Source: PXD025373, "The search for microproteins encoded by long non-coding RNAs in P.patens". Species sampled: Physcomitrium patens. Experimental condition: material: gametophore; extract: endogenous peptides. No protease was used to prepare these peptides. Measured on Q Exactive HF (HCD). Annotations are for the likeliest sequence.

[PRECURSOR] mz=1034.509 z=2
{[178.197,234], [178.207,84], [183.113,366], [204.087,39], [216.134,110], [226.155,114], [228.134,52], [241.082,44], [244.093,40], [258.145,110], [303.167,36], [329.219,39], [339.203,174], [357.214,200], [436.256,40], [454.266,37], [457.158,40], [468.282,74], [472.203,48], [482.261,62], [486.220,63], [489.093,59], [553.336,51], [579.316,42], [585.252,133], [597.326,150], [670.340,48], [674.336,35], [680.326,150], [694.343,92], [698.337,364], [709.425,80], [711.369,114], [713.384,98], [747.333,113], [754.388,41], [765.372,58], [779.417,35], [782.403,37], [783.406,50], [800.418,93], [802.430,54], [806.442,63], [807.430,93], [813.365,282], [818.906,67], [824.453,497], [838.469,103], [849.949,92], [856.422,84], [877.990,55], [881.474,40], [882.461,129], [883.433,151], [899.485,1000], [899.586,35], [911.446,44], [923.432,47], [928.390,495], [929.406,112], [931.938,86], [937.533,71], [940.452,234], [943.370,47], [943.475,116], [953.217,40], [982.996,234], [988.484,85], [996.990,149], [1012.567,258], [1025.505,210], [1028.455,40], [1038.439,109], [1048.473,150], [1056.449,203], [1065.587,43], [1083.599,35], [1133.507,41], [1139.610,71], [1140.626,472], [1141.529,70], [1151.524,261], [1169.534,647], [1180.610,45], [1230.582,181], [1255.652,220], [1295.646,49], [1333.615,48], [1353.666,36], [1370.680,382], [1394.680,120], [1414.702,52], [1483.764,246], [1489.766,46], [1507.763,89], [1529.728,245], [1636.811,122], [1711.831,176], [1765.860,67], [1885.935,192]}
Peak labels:
303.167,y3+
674.336,y6+
802.430,y7+
899.485,y8+
1012.567,y9+
1083.599,y10+
1140.626,y11+
1255.652,y12+
1370.680,y13+
1483.764,y14+
806.442,y15++
849.949,y16++
241.082,b2+
457.158,b4+
585.252,b5+
698.337,b6+
813.365,b7+
928.390,b8+
1056.449,b10+
1169.534,b11+
1394.680,b13+
1507.763,b14+
754.388,b14++
1636.811,b15+
818.906,b15++
1765.860,b16+
883.433,b16++
940.452,b17++
996.990,b18++
881.474,y8-H2O+
882.461,y8-NH3+
1065.587,y10-H2O+
1353.666,y13-NH3+
680.326,b6-H2O+
1038.439,b10-H2O+
1151.524,b11-H2O+
1489.766,b14-H2O+
931.938,b17-NH3++
988.484,b18-NH3++
670.340,a6+
1028.455,a10+
1025.505,prec-H2O++
216.134,SK internal
226.155,PK internal
228.134,NL internal
244.093,EN internal
329.219,SKI internal
339.203,GALP internal
357.214,KID internal
468.282,PKLE internal
486.220,LEEN internal
597.326,PKLEE internal
711.369,PKLEEN internal
Top hit: (pyro)-QEESKIDDGALPKLEENLG
Estimated probability: 99%
Modifications: cyclisation to pyroglutamate on the N-terminus | Elemental formula: C88H142N22O35 | Calculated monoisotopic mass: 2067.0008 Da | Explained intensity: 64% | Cleavages seen: 17 of 18 | Protein's organism: Physcomitrium patens | Precursor neutral mass: 2067.003 Da | Order taken from the database: Q1-E2